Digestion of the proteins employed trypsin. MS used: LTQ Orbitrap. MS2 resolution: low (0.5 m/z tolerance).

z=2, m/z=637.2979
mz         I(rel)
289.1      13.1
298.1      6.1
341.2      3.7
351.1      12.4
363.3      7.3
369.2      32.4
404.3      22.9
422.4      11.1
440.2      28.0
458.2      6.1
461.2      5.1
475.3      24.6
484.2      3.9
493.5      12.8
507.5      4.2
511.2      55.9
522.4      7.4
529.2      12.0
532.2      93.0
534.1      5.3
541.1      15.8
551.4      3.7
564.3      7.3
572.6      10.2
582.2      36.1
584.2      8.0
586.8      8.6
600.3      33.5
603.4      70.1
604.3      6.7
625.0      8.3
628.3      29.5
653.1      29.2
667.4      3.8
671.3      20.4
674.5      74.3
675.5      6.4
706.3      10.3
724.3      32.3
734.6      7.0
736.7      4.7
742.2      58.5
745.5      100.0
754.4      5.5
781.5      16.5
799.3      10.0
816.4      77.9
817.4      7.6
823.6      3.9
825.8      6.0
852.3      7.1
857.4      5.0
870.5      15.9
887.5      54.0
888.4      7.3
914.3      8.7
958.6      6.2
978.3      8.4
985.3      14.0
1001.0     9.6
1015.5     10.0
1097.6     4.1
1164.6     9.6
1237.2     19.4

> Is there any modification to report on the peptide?
No reportable modification.

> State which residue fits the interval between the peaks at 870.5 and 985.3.
Gap of 114.8 observed, consistent with residue mass 115.0 for aspartate (D).

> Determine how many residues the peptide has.
Residue count: 17.

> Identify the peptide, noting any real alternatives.
GGGSGAAAAAAGADGGR (99%)

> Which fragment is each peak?
289.1	y3+
298.1	b5-H2O+
369.2	b6-H2O+
404.3	y4+
440.2	b7-H2O+
475.3	y5+
511.2	b8-H2O+
529.2	b8+
532.2	y6+
600.3	b9+
603.4	y7+
604.3	y7+ 13C
628.3	precursor-H2O++
671.3	b10+
674.5	y8+
675.5	y8+ 13C
742.2	b11+
745.5	y9+
781.5	b12-H2O+
799.3	b12+
816.4	y10+
817.4	y10+ 13C
852.3	b13-H2O+
870.5	b13+
887.5	y11+
888.4	y11+ 13C
958.6	y12+
985.3	b14+
1015.5	y13+

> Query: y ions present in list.
y3, y4, y5, y6, y7, y8, y9, y10, y11, y12 and y13.